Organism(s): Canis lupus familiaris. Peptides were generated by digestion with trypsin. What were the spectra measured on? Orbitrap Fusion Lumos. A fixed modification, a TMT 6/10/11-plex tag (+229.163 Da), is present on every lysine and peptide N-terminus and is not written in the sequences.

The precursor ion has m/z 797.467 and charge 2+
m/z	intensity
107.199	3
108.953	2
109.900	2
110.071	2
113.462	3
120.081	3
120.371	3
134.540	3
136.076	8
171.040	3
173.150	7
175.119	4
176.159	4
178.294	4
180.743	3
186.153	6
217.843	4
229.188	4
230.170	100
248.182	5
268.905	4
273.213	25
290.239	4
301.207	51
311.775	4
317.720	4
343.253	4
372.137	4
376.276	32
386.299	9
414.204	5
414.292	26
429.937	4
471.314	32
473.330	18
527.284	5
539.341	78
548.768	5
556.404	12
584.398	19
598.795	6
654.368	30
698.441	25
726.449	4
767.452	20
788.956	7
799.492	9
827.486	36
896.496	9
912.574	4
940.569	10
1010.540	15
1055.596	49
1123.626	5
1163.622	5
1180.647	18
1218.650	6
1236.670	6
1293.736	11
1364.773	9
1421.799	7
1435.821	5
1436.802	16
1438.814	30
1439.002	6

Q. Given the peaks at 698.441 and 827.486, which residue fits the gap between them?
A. That is a gap of 129.045, so it matches glutamate (E) (residue mass 129.043).

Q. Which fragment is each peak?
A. 136.076 [imm(Y)], 230.170 [cleaved tag], 273.213 [a1], 301.207 [b1], 376.276 [y1], 386.299 [a2], 414.292 [b2], 471.314 [b3], 539.341 [y2], 556.404 [a4], 584.398 [b4], 654.368 [y3], 698.441 [b5], 767.452 [y4], 788.956 [parent-NH3(2+)], 799.492 [a6], 827.486 [b6], 896.496 [y5], 912.574 [a7], 940.569 [b7], 1010.540 [y6], 1055.596 [b8], 1123.626 [y7], 1163.622 [y8-NH3], 1180.647 [y8], 1218.650 [b9], 1293.736 [y9]

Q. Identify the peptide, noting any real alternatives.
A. ALGLNEIDYK - 99%

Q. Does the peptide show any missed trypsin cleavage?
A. None were missed.